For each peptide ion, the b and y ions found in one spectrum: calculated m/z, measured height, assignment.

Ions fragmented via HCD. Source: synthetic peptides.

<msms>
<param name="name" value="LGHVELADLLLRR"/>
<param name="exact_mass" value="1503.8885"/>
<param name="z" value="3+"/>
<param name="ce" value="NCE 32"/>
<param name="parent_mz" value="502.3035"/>
<productMz>171.113 175.119 222.656 279.198 308.172 331.220 335.740 393.253 407.240 418.219 428.772 444.304 485.314 536.283 549.835 557.388 599.369 649.367 665.896 667.899 670.472 696.410 720.404 785.499 835.431 856.536 948.515 1098.663</productMz>
<rel_int>1.8 10.3 0.4 1.2 24.8 0.9 53.1 2.2 4.2 0.3 3.5 2.9 16.3 4.0 62.7 1.7 100.0 1.7 0.4 8.7 3.7 17.9 0.7 0.6 5.0 0.5 1.1 0.4</rel_int>
<ann>"b(2)" "y(1)" "y(3)++" "y(4)++" "b(3)" "y(2)" "y(5)++" "y(6)++" "b(4)" "b(8)++" "y(7)++" "y(3)" "y(8)++" "b(5)" "y(9)++" "y(4)" "y(10)++" "b(6)" "b(12)++" "y(11)++" "y(5)" "y(12)++" "b(7)" "y(6)" "b(8)" "y(7)" "b(9)" "y(9)"</ann>
</msms>

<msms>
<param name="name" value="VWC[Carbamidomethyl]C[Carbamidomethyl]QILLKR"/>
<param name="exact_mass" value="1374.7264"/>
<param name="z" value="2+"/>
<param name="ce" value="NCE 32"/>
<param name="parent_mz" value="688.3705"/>
<productMz>175.119 286.155 303.214 416.298 446.186 465.781 529.382 545.797 638.836 642.466 734.275 770.525 847.359 930.555 960.443 1090.586 1276.665</productMz>
<rel_int>21.9 31.2 12.0 14.9 9.0 3.0 21.8 43.3 37.2 14.7 2.8 18.1 3.0 46.0 1.7 100.0 4.4</rel_int>
<ann>"y(1)" "b(2)" "y(2)" "y(3)" "b(3)" "y(7)++" "y(4)" "y(8)++" "y(9)++" "y(5)" "b(5)" "y(6)" "b(6)" "y(7)" "b(7)" "y(8)" "y(9)"</ann>
</msms>

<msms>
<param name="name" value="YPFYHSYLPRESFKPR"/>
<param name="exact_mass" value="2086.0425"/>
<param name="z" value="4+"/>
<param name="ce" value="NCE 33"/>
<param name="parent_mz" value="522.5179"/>
<productMz>175.119 183.117 255.141 261.123 272.172 408.192 506.272 508.785 560.627 565.327 609.649 642.000 646.859 690.375 758.905 840.436 913.970</productMz>
<rel_int>76.1 18.9 10.7 17.6 15.8 13.3 67.6 51.6 21.4 22.9 13.2 61.7 45.1 100.0 53.8 57.4 20.2</rel_int>
<ann>"y(1)" "y(4)+++" "y(6)+++" "b(2)" "y(2)" "b(3)" "y(12)+++" "y(8)++" "y(13)+++" "y(9)++" "y(14)+++" "y(15)+++" "y(10)++" "y(11)++" "y(12)++" "y(13)++" "y(14)++"</ann>
</msms>

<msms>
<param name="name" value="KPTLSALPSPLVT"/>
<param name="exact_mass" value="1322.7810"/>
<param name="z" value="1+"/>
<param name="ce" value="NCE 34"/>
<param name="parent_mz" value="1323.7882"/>
<productMz>226.155 327.203 429.271 440.287 527.319 598.356 613.356 711.440 726.440 808.493 895.525 1105.662 1204.730</productMz>
<rel_int>16.7 5.0 21.4 8.5 7.3 36.9 13.4 100.0 5.2 6.6 15.6 7.4 11.4</rel_int>
<ann>"b(2)" "b(3)" "y(4)" "b(4)" "b(5)" "b(6)" "y(6)" "b(7)" "y(7)" "b(8)" "b(9)" "b(11)" "b(12)"</ann>
</msms>

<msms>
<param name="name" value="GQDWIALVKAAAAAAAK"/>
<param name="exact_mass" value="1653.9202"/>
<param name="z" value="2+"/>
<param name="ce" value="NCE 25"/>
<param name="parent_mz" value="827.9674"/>
<productMz>147.113 186.087 218.150 289.187 301.114 360.224 431.261 487.194 502.298 528.332 573.336 584.874 600.278 612.840 644.373 648.359 671.315 677.914 683.878 719.396 735.427 754.915 772.468 784.399 799.457 871.536 883.467 984.620 1011.562 1055.657 1082.599 1153.636 1168.741 1224.674 1295.711 1354.821 1366.748 1437.785 1469.848 1508.822</productMz>
<rel_int>17.2 8.9 22.6 15.1 21.3 14.4 8.6 37.4 14.3 13.8 20.1 15.9 35.4 2.7 43.3 5.5 28.3 65.9 10.9 8.0 38.2 4.7 71.4 32.3 3.5 65.9 34.7 49.1 4.1 100.0 14.6 9.2 29.9 5.4 4.2 4.3 6.4 9.9 5.5 6.7</rel_int>
<ann>"y(1)" "b(2)" "y(2)" "y(3)" "b(3)" "y(4)" "y(5)" "b(4)" "y(6)" "y(12)++" "y(7)" "y(13)++" "b(5)" "b(12)++" "y(8)" "b(13)++" "b(6)" "y(14)++" "b(14)++" "b(15)++" "y(15)++" "b(16)++" "y(9)" "b(7)" "y(16)++" "y(10)" "b(8)" "y(11)" "b(9)" "y(12)" "b(10)" "b(11)" "y(13)" "b(12)" "b(13)" "y(14)" "b(14)" "b(15)" "y(15)" "b(16)"</ann>
</msms>

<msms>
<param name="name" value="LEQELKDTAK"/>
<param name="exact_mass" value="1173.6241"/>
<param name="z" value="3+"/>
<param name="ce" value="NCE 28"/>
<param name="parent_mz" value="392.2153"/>
<productMz>147.113 218.150 243.134 281.663 319.198 338.205 371.193 402.727 434.225 466.756 500.235 514.767 531.277 562.320 675.404 804.446</productMz>
<rel_int>32.1 11.0 22.2 3.0 31.0 13.7 7.0 2.9 30.3 34.2 5.5 3.5 100.0 28.8 27.6 33.1</rel_int>
<ann>"y(1)" "y(2)" "b(2)" "y(5)++" "y(3)" "y(6)++" "b(3)" "y(7)++" "y(4)" "y(8)++" "b(4)" "b(9)++" "y(9)++" "y(5)" "y(6)" "y(7)"</ann>
</msms>

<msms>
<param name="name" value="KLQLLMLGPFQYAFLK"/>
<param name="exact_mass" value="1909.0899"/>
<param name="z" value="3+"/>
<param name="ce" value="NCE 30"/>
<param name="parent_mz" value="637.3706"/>
<productMz>147.113 242.186 260.197 298.710 370.245 407.265 478.302 483.329 507.276 535.787 596.413 641.366 716.905 727.453 769.424 840.538 897.559 916.493 1013.545 1070.567 1183.651</productMz>
<rel_int>19.9 5.0 17.2 1.6 5.8 19.2 27.9 15.8 83.6 23.5 58.0 50.2 1.7 100.0 49.5 23.4 60.5 52.7 48.1 55.9 7.7</rel_int>
<ann>"y(1)" "b(2)" "y(2)" "b(5)++" "b(3)" "y(3)" "y(4)" "b(4)" "y(8)++" "y(9)++" "b(5)" "y(5)" "b(12)++" "b(6)" "y(6)" "b(7)" "b(8)" "y(7)" "y(8)" "y(9)" "y(10)"</ann>
</msms>

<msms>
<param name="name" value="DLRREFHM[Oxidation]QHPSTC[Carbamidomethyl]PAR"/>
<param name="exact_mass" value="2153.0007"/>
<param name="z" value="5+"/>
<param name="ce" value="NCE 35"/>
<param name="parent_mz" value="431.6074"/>
<productMz>172.108 175.119 181.112 246.156 252.123 271.164 318.835 335.685 343.209 385.219 394.690 409.219 410.533 456.219 477.749 488.570 503.239 517.581 551.263 551.267 604.287 615.296 683.825 691.319</productMz>
<rel_int>19.1 47.7 0.7 23.7 1.2 1.5 1.2 2.1 100.0 0.9 1.1 3.4 0.4 7.6 6.7 1.4 5.3 5.7 4.7 4.7 2.4 9.1 24.8 1.5</rel_int>
<ann>"y(3)++" "y(1)" "b(4)+++" "y(2)" "y(4)++" "b(4)++" "b(7)+++" "b(5)++" "y(3)" "b(3)" "y(7)++" "b(6)++" "b(9)+++" "b(10)+++" "b(7)++" "b(11)+++" "y(4)" "b(12)+++" "b(13)+++" "b(8)++" "y(5)" "b(9)++" "b(10)++" "y(6)"</ann>
</msms>

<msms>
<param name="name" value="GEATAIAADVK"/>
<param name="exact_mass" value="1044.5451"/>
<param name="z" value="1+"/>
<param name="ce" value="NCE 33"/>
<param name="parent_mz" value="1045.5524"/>
<productMz>147.113 187.071 246.181 258.108 359.156 361.208 430.193 432.245 503.282 543.277 614.314 616.366 685.352 687.404 788.451 800.378 859.488 899.447</productMz>
<rel_int>24.5 20.0 68.2 89.3 30.9 30.8 85.6 60.2 100.0 50.8 28.9 32.8 9.9 15.7 9.0 13.5 10.8 4.0</rel_int>
<ann>"y(1)" "b(2)" "y(2)" "b(3)" "b(4)" "y(3)" "b(5)" "y(4)" "y(5)" "b(6)" "b(7)" "y(6)" "b(8)" "y(7)" "y(8)" "b(9)" "y(9)" "b(10)"</ann>
</msms>

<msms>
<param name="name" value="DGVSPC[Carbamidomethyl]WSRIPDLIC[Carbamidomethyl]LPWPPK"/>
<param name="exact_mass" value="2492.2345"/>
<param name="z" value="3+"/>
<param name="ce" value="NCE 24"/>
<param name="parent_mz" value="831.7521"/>
<productMz>173.056 272.124 341.218 359.156 523.230 579.772 624.350 668.360 737.434 802.953 846.469 878.911 897.465 939.508 1010.549 1019.524 1068.050 1111.566 1335.713</productMz>
<rel_int>5.9 42.6 26.9 41.1 6.0 6.8 10.5 20.0 6.7 7.3 13.0 7.1 18.4 13.1 8.6 16.9 100.0 63.0 8.9</rel_int>
<ann>"b(2)" "b(3)" "y(3)" "b(4)" "b(9)++" "b(10)++" "y(5)" "y(11)++" "y(6)" "y(13)++" "y(14)++" "b(15)++" "y(7)" "y(15)++" "y(8)" "y(16)++" "y(17)++" "y(18)++" "y(11)"</ann>
</msms>

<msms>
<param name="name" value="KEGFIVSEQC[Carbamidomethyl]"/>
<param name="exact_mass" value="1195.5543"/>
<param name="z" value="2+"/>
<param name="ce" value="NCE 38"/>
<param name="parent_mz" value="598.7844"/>
<productMz>179.048 258.145 288.163 307.107 315.166 337.697 381.213 436.150 462.235 523.182 575.319 622.250 674.387 761.419 890.462 1018.520</productMz>
<rel_int>100.0 10.2 0.2 10.6 4.7 0.2 0.6 0.7 8.5 0.7 17.6 0.3 10.3 2.7 2.4 0.8</rel_int>
<ann>"y(1)" "b(2)" "b(5)++" "y(2)" "b(3)" "b(6)++" "b(7)++" "y(3)" "b(4)" "y(4)" "b(5)" "y(5)" "b(6)" "b(7)" "b(8)" "b(9)"</ann>
</msms>

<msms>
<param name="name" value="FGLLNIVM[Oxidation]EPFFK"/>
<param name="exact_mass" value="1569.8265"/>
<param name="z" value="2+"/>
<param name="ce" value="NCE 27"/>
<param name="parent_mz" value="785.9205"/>
<productMz>147.113 205.097 294.181 318.181 431.265 441.250 457.228 513.770 538.302 545.308 570.792 627.334 658.392 667.345 683.876 757.461 814.380 904.496 913.449 1026.533 1033.539 1140.576 1253.660 1277.660 1366.744 1423.765 1424.728</productMz>
<rel_int>8.5 17.1 8.6 84.9 14.0 2.7 1.1 0.8 39.3 13.0 2.0 10.7 17.9 12.6 3.5 3.9 41.5 3.5 100.0 40.8 5.3 88.2 22.1 1.7 1.2 1.5 2.5</rel_int>
<ann>"y(1)" "b(2)" "y(2)" "b(3)" "b(4)" "y(3)" "y(7)++" "y(8)++" "y(4)" "b(5)" "y(9)++" "y(10)++" "b(6)" "y(5)" "y(11)++" "b(7)" "y(6)" "b(8)" "y(7)" "y(8)" "b(9)" "y(9)" "y(10)" "b(11)" "y(11)" "y(12)" "b(12)"</ann>
</msms>

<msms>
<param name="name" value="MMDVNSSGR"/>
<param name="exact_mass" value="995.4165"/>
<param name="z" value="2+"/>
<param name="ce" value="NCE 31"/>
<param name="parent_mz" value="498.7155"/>
<productMz>175.119 232.140 263.088 310.162 319.172 378.115 406.204 433.195 477.184 520.247 619.316 734.343 865.383</productMz>
<rel_int>2.9 1.4 15.1 0.7 4.6 24.2 10.2 3.4 1.5 42.7 25.0 100.0 35.1</rel_int>
<ann>"y(1)" "y(2)" "b(2)" "y(6)++" "y(3)" "b(3)" "y(4)" "y(8)++" "b(4)" "y(5)" "y(6)" "y(7)" "y(8)"</ann>
</msms>